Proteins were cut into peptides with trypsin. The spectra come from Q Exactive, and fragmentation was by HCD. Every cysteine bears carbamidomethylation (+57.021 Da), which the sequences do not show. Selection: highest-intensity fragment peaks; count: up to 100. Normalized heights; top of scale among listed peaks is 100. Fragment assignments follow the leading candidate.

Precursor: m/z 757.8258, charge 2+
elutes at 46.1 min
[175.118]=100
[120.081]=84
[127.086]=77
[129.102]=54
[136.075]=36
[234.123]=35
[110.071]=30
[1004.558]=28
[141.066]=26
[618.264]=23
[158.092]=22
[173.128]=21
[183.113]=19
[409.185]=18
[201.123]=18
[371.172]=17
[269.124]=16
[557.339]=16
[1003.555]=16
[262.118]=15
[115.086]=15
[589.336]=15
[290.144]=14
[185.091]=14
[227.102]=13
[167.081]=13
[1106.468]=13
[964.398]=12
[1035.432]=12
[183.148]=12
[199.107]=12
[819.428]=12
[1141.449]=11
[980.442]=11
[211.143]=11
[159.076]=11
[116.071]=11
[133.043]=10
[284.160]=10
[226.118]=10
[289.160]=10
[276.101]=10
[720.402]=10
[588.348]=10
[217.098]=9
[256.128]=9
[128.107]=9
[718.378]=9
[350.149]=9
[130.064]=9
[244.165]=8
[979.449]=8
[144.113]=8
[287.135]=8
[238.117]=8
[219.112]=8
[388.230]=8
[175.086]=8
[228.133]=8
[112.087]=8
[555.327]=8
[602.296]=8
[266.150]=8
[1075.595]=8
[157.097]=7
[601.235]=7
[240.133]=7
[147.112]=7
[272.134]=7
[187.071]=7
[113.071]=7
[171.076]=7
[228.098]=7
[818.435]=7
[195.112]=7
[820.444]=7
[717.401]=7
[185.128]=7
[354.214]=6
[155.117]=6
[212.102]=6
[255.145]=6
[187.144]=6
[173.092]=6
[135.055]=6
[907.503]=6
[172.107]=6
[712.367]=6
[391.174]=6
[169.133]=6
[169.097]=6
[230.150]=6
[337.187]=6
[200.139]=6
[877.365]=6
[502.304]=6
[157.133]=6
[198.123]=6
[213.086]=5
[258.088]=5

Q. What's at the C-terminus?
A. Arginine (R)

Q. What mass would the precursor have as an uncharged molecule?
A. Taking the proton mass 1.00728 off the m/z and then multiplying by 2 gives 1513.637 Da.

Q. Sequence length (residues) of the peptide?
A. A total of 13 residues.

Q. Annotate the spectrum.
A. 112.087 is Imm-R-NH3, 120.081 is Imm-F, 133.043 is Imm-C(cam), 158.092 is y1-NH3, 175.118 is y1, 234.123 is a2, 262.118 is b2, 272.134 is y2-H2O, 290.144 is y2, 391.174 is b3-H2O, 409.185 is b3, 601.235 is y5-NH3, 618.264 is y5, 877.365 is y7, 964.398 is y8, 1035.432 is y9, 1106.468 is y10

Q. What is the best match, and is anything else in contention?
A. NFFAASCVPCADR
Assignment confidence: 0.99

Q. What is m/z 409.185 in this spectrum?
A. m/z: 409.185 | Ion: b3 | Description: the first 3 residues (NFF), charge 1+

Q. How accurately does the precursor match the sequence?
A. The error is -4.7 ppm, given a calculated m/z of 757.8294.

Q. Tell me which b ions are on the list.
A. b2 and b3.

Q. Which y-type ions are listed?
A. y1, y2, y5, y7, y8, y9 and y10.